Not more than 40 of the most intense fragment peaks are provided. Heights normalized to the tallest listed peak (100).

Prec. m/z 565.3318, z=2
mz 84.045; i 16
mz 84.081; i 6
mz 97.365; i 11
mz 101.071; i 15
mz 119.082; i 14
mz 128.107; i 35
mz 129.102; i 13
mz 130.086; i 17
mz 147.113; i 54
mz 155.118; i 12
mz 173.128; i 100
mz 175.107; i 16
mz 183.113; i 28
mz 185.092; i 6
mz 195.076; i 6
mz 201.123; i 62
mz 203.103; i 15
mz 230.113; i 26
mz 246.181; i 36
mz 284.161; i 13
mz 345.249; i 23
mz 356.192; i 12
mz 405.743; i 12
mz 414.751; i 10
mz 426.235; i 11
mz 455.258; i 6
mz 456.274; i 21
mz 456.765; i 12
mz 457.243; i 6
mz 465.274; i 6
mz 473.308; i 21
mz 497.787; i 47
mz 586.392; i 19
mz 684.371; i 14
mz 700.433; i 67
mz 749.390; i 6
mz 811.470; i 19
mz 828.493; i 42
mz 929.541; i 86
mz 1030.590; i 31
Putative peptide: VTTQNLQVVK
Reliability: firm, 99%
Lower-ranked matches: none
Modifications: none
Chemical formula: C49H88N14O16
Calculated mass: 1128.6503 Da
Precursor mass error: -1.1 ppm
Backbone bonds with an ion: 9 of 9
Taxon: Paracoccus denitrificans
Residues whose order the peaks leave open: none
Annotation:
Q-17 immonium: 84.045
K-17 immonium: 84.081
Q immonium: 101.071
y1-18: 129.102
y1-17: 130.086
y1: 147.113
a2: 173.128
internal TT-28: 175.107
b2-18: 183.113
internal TT-18: 185.092
b2: 201.123
internal TT: 203.103
internal TQ: 230.113
y2: 246.181
b3-18: 284.161
y3: 345.249
internal QNL: 356.192
y7^2: 414.751
internal NLQV: 455.258
y8-17^2: 456.765
internal TQNL: 457.243
y8^2: 465.274
y4: 473.308
y5: 586.392
y6: 700.433
y7-17: 811.470
y7: 828.493
y8: 929.541
y9: 1030.590

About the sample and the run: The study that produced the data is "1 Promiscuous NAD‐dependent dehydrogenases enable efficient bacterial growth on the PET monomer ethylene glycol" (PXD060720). Sample source (organism): Paracoccus denitrificans SD1. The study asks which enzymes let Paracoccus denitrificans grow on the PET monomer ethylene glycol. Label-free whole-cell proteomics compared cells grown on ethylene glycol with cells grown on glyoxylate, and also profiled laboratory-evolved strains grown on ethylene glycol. Recorded for this sample: material: cells. Peptides were produced with trypsin as the protease. Precursors were fragmented using HCD; instrument: Orbitrap Exploris 480.